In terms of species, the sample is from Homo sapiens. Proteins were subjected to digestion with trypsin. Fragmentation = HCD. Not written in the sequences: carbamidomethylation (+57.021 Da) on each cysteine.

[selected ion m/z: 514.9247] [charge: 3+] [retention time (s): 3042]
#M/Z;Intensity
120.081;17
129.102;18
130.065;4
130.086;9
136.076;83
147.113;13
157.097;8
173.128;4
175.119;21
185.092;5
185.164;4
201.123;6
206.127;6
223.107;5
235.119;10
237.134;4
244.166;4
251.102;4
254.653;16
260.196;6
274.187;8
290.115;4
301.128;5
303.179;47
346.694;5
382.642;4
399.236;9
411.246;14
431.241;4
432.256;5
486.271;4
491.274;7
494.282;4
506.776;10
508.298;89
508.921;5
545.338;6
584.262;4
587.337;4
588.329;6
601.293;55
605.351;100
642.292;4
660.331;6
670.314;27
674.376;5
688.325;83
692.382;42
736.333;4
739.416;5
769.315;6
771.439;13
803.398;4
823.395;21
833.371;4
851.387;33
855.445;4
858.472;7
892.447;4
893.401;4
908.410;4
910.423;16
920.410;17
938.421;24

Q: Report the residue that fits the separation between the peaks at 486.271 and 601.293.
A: The gap amounts to 115.022; the matching residue is aspartate (D) at residue mass 115.027.

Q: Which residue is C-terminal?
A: Arginine (R).

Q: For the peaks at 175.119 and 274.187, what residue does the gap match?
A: Here the gap is 99.068, a match for valine (V) with its residue mass of 99.068.

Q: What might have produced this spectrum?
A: RLESDSYSPPHVR
Certainty: 99%

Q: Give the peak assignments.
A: 605.351 (y5), 508.298 (y4), 136.076 (immonium Y), 688.325 (b6), 601.293 (b5), 303.179 (y5(2+)), 692.382 (y6), 851.387 (b7), 670.314 (b6-H2O), 938.421 (b8), 823.395 (a7), 175.119 (y1), 920.410 (b8-H2O), 254.653 (y4(2+)), 910.423 (a8), 411.246 (y3), 235.119 (internal PH), 399.236 (b3), 157.097 (internal SP-CO), 274.187 (y2), 491.274 (y4-NH3), 660.331 (a6), 588.329 (y5-NH3), 206.127 (y3(2+)), 346.694 (y6(2+)), 508.921 (precursor-H2O(3+)), 674.376 (y6-H2O), 223.107 (internal SY-CO), 185.092 (internal SP), 584.262 (b5-NH3), 855.445 (y7), 486.271 (b4), 833.371 (b7-H2O), 237.134 (internal HV), 251.102 (internal SY), 431.241 (internal PPHV)

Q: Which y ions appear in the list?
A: y1, y2, y3, y4, y5, y6 and y7.